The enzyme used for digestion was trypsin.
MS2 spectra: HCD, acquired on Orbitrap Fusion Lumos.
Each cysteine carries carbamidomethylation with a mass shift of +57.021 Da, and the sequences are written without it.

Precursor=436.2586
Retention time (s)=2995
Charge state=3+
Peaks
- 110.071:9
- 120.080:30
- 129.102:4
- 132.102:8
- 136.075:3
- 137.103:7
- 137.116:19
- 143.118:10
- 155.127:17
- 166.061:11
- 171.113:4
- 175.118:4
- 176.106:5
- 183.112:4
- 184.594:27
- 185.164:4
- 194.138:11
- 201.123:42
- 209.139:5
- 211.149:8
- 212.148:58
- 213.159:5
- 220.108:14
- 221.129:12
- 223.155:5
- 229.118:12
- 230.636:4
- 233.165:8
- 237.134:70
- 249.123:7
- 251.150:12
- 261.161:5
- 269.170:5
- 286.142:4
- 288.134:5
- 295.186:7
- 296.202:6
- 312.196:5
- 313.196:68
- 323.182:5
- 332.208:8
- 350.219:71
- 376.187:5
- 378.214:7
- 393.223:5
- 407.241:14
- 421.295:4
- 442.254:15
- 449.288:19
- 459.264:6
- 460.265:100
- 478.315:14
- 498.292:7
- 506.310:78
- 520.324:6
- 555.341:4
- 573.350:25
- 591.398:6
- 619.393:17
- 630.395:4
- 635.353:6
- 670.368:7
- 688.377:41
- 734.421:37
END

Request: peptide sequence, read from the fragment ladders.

The precursor at m/z 436.2586, charge 3+, has a neutral mass of 1305.754 Da.

y ladder (C-terminus first), start = water + proton (19.018):
y1 155.127: +136.109 = K(+8.01)
y2 212.148: +57.021 = G
y3 313.196: +101.048 = T
y4 460.265: +147.069 = F
y5 573.350: +113.085 = L/I
y6 688.377: +115.027 = D
Spacing between the final y ion and MH+: 618.38 = a gap, left open

With a proton (1.007) as the starting point, the b ladder from the N-terminus reads:
b2 237.134: +236.127 = possibly H + V
b3 350.219: +113.085 = L/I
b4 449.288: +99.069 = V
b5 506.310: +57.022 = G
b6 619.393: +113.083 = L/I
b7 734.421: +115.028 = D

From these steps alone: (236.127 Da)LVGLDLFTGK(+8). Read L as L or I.

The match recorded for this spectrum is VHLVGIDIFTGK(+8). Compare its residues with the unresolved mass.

- VH: calculated 236.127, observed 236.127
The whole peptide comes to 1305.754 Da, against 1305.754 measured.

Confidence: 99%
Annotated peaks: y4+ at 460.265 | b5+ at 506.310 | b3+ at 350.219 | b2+ at 237.134 | y3+ at 313.196 | y2+ at 212.148 | ID-CO internal at 201.123 | y6+ at 688.377 | b7+ at 734.421 | immonium F at 120.080 | y5+ at 573.350 | b4+ at 449.288 | y1-H2O+ at 137.116 | b6+ at 619.393 | y1+ at 155.127 | y4-H2O+ at 442.254 | a5+ at 478.315 | HLVG internal at 407.241 | FT-CO internal at 221.129 | HL internal at 251.150 | ID internal at 229.118 | y2-H2O+ at 194.138 | GI-CO internal at 143.118 | immonium H at 110.071 | b3-H2O+ at 332.208 | IF-CO internal at 233.165 | FT internal at 249.123 | y6-H2O+ at 670.368 | y3-H2O+ at 295.186 | a6+ at 591.398 | LV internal at 213.159 | a2+ at 209.139 | HL-CO internal at 223.155 | DIF internal at 376.187 | IF internal at 261.161 | LV-CO internal at 185.164 | GID internal at 286.142 | a4+ at 421.295 | y5-H2O+ at 555.341 | y4++ at 230.636 | GI internal at 171.113